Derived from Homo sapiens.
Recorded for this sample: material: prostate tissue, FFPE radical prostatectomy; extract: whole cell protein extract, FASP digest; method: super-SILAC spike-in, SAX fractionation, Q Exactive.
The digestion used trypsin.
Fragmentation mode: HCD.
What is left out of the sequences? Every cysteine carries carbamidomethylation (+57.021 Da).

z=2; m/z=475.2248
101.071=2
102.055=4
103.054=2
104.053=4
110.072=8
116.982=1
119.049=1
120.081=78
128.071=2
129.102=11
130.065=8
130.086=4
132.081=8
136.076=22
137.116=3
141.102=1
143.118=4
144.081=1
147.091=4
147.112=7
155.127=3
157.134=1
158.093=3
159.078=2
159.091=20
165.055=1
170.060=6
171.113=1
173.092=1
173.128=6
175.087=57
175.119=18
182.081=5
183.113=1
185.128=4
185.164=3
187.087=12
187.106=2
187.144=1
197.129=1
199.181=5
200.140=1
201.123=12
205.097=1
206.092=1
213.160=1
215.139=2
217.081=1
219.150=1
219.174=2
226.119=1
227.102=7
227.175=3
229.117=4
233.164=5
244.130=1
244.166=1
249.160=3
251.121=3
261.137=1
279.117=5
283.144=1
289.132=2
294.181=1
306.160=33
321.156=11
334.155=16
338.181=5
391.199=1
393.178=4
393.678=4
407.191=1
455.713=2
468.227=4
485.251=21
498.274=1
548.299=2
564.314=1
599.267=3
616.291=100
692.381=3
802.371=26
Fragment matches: 616.29 (y4+); 120.08 (imm(F)); 306.16 (a2+); 802.37 (y5+); 136.08 (imm(Y)); 485.25 (y3+); 159.09 (imm(W)); 175.12 (y1+); 334.16 (b2+); 321.16 (y2-NH3+); 338.18 (y2+); 279.12 (int(MF)); 468.23 (y3-NH3+); 393.18 (y5-NH3++); 104.05 (imm(M)); 158.09 (y1-NH3+); 251.12 (int(MF-CO)); 599.27 (y4-NH3+)
Putative IDs:
1) FWMFYR, 0.99
Mods: none; Precursor error: +3.6 ppm; Explained intensity: 60%; Bond coverage: 5 of 5; Taxon: Homo sapiens; Neutral mass: 948.435 Da